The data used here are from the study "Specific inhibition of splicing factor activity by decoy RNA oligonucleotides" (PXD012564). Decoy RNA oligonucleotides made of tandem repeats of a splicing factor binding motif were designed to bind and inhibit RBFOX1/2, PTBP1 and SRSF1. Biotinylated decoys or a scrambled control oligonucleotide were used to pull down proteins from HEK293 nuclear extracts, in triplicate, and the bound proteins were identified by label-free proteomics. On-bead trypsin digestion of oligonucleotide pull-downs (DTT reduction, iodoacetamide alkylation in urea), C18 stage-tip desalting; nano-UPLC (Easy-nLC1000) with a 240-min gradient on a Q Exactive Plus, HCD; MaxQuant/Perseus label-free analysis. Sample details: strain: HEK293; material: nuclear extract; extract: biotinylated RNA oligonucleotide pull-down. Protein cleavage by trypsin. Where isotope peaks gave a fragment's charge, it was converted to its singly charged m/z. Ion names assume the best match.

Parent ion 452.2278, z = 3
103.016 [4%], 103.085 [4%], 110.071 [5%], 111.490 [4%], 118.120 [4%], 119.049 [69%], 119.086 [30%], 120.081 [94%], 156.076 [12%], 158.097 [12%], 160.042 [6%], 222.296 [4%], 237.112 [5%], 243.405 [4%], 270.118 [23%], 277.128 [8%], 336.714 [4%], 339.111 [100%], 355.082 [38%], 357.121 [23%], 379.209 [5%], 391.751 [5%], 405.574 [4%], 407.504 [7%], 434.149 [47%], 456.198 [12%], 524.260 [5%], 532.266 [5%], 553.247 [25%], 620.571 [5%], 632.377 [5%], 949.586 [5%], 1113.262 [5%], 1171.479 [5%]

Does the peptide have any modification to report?
None to report.

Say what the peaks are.
y1+ +H	156.08
y3+ +GG	270.12
y4+ +W	456.20
y5+ +P	553.25
y5++	277.13
b3+ +QHL	379.21
b4-H2O+	524.26
H immonium	110.07
F immonium	120.08

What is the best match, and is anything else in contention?
QHLYIFPWGGH [99%]

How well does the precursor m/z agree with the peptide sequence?
Since the calculated m/z is 452.2279, the error works out to -0.2 ppm.

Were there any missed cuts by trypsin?
Missed sites: 0.

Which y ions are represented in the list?
y1, y3, y4 and y5.